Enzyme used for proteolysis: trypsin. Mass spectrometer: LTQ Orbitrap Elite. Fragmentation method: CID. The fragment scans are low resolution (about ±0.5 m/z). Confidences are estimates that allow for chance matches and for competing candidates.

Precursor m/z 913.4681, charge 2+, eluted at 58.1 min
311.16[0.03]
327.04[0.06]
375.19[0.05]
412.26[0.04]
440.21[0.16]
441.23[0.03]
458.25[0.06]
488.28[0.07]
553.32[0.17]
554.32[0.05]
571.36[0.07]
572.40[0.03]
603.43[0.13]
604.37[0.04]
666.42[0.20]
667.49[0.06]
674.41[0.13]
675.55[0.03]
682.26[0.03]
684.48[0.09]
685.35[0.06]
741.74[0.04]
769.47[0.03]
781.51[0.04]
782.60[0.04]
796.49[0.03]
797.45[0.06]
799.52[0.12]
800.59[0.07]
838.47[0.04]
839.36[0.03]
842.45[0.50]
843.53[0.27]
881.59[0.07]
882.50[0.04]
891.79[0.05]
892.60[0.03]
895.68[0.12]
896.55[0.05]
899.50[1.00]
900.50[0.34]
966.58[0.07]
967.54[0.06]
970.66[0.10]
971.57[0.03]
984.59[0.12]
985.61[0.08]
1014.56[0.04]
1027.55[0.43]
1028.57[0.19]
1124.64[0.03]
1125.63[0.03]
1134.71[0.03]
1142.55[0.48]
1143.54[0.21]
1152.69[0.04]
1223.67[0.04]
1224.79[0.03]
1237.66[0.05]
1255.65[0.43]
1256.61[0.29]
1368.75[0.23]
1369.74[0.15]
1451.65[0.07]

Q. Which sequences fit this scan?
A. {"ENTIIIDGAGPAADIEAR": "near certain"}

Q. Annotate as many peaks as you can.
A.
ion	m/z
y9	899.50
y8	842.45
y12	1142.55
y11	1027.55
y13	1255.65
y9 isotope	900.50
y13 isotope	1256.61
y8 isotope	843.53
y14	1368.75
y12 isotope	1143.54
b6-H2O	666.42
y11 isotope	1028.57
b5-H2O	553.32
b4-H2O	440.21
y14 isotope	1369.74
y5	603.43
y6	674.41
b7	799.52
b10	984.59
y10	970.66
b6	684.48
b10 isotope	985.61
b10-H2O	966.58
b15	1451.65
y9-H2O	881.59
b7 isotope	800.59
b5	571.36
y4	488.28
b4	458.25
y13-H2O	1237.66
y3	375.19
b8-H2O	838.47
b7-H2O	781.51
b13	1223.67
y5 isotope	604.37
b12	1152.69
y12-NH3	1125.63
b13 isotope	1224.79
y10 isotope	971.57
b12-H2O	1134.71
y6 isotope	675.55
b5 isotope	572.40

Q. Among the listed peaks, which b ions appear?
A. b4, b5, b6, b7, b10, b12, b13 and b15.

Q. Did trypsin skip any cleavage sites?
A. No site was missed.

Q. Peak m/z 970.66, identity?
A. Assignment for m/z 970.66: y10, i.e. the last 10 residues (AGPAADIEAR), charge 1+.

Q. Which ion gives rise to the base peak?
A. The annotation at m/z 899.50 is y9, which stands for the last 9 residues (GPAADIEAR), charge 1+.